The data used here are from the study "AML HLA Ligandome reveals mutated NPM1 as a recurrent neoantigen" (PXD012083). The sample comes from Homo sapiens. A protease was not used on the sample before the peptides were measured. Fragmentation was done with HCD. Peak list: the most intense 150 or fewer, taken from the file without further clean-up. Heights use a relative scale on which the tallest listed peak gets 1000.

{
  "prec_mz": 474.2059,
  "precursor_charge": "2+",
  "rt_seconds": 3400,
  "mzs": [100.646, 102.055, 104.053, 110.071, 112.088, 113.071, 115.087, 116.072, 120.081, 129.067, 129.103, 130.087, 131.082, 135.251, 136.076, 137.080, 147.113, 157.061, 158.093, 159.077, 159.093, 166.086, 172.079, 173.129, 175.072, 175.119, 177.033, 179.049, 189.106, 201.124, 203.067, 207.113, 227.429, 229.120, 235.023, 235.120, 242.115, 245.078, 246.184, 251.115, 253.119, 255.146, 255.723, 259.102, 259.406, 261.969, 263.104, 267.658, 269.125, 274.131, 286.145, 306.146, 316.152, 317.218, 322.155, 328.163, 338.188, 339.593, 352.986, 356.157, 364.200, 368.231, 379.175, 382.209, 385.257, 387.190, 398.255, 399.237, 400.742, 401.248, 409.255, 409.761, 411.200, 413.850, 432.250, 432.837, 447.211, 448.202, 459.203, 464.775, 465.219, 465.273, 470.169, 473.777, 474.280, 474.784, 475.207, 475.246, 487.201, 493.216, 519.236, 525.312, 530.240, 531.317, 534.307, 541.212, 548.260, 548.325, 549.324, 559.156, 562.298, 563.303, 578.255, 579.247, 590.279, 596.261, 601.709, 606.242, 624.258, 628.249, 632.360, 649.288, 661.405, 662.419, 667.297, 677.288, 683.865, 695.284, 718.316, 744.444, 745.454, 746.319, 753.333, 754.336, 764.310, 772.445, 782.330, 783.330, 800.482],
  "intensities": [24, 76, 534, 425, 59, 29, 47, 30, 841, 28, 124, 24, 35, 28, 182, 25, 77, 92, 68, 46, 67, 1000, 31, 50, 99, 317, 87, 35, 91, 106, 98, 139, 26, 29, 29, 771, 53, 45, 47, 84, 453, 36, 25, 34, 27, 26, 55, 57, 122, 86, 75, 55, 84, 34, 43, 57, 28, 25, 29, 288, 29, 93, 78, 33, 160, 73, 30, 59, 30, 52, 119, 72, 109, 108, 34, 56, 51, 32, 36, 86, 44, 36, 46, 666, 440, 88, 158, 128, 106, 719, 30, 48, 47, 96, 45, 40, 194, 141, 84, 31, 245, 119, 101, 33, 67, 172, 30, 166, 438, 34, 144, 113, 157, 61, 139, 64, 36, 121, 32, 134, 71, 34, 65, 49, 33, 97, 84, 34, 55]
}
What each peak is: 104.053 = imm(M) | 110.071 = imm(H) | 120.081 = imm(F) | 131.082 = int AS-CO | 159.077 = int AS | 166.086 = y_1 | 235.120 = b_2 | 242.115 = int PSG | 253.119 = y_2 | 306.146 = y_3-H2O | 322.155 = b_3 | 356.157 = int PSGN | 379.175 = b_4 | 465.219 = a_5 | 487.201 = int PSGNM | 493.216 = b_5 | 596.261 = a_6 | 606.242 = b_6-H2O | 624.258 = b_6 | 677.288 = b_7-H2O | 754.336 = a_8 | 764.310 = b_8-H2O | 782.330 = b_8 | 783.330 = b_8 iso1
Best hit: HPSGNMASF (very high)
PTMs: none
Elemental formula: C40H58N12O13S
Theoretical neutral mass: 946.3967 Da
Precursor error: +0.6 ppm
Intensity explained: 43%
Bond coverage: 7 of 8
Species: Homo sapiens
Residues the ladder does not order: H1-P2